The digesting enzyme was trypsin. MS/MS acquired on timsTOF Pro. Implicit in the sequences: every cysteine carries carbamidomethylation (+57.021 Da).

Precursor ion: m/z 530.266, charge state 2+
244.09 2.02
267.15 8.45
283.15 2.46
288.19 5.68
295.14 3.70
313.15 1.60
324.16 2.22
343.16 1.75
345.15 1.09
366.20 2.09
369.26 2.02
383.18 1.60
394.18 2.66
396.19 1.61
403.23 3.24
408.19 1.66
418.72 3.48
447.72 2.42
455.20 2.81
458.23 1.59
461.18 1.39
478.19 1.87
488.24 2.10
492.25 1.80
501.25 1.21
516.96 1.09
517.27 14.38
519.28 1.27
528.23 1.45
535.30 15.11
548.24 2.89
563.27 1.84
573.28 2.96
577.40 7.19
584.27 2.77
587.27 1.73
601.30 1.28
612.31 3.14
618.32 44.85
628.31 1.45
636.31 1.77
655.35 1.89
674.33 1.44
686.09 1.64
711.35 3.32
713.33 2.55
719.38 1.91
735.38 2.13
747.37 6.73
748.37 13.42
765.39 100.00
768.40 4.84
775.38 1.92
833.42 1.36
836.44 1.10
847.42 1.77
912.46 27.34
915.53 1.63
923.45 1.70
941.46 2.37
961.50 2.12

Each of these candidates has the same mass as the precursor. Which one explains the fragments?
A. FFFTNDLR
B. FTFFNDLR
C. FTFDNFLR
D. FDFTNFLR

FFFTNDLR, candidate A. Matched b and y ion counts: 6 for A, 4 for B, 2 for C and 1 for D.

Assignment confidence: confident
Peak assignments: 765.39 [y6] | 618.32 [y5] | 912.46 [y7] | 517.27 [y4] | 748.37 [y6-NH3] | 267.15 [a2] | 747.37 [y6-H2O] | 295.14 [b2] | 403.23 [y3] | 447.72 [y7-H2O²⁺] | 478.19 [internal-FTND] | 343.16 [internal-NDL] | 396.19 [internal-FFT] | 601.30 [y5-NH3]